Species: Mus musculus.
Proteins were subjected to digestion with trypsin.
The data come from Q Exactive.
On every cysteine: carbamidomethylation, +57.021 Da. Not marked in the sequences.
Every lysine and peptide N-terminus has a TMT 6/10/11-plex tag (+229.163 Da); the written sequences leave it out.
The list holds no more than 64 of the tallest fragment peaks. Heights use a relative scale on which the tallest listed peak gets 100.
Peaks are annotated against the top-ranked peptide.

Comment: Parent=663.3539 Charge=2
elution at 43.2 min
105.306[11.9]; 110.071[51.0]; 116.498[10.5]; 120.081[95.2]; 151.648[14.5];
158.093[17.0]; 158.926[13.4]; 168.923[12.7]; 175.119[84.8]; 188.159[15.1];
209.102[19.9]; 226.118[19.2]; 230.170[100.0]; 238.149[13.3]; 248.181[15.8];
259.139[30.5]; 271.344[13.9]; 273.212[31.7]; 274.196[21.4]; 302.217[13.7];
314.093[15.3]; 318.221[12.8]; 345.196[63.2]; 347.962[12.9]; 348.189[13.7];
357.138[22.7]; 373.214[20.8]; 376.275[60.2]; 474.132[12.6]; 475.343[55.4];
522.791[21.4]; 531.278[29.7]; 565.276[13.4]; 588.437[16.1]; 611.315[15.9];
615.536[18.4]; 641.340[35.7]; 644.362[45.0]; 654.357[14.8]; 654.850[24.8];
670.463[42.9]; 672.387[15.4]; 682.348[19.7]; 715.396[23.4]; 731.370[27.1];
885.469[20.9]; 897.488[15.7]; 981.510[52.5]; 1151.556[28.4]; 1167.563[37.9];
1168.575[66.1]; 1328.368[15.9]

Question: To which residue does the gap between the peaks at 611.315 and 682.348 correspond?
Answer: It works out to 71.033, which fits alanine (A) (residue mass 71.037).

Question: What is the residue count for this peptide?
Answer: The peptide is 9 residues long.

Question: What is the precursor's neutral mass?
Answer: From (m/z − 1.00728) × 2 we get 1324.693 Da.

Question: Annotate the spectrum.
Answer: 175.119 = y(1) +R, 611.315 = y(5), 682.348 = y(6) +A, 981.510 = y(8) +WL, 345.196 = b(1) +D, 531.278 = b(2) +W, 644.362 = b(3) +L, 715.396 = b(4) +A, 158.093 = y(1)-NH3, 259.139 = y(2)-NH3, 885.469 = b(6)-H2O, 654.357 = p-H2O^2, 654.850 = p-NH3^2, 120.081 = imm F, 230.170 = tag ion

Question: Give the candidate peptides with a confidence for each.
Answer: DWLASTFTR (strong, 95%)

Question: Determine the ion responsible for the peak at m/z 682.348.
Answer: m/z 682.348 is identified as y(6), representing the last 6 residues (ASTFTR), charge 1+.

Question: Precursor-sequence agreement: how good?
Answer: With a calculated m/z of 663.3562, the error comes to -3.5 ppm.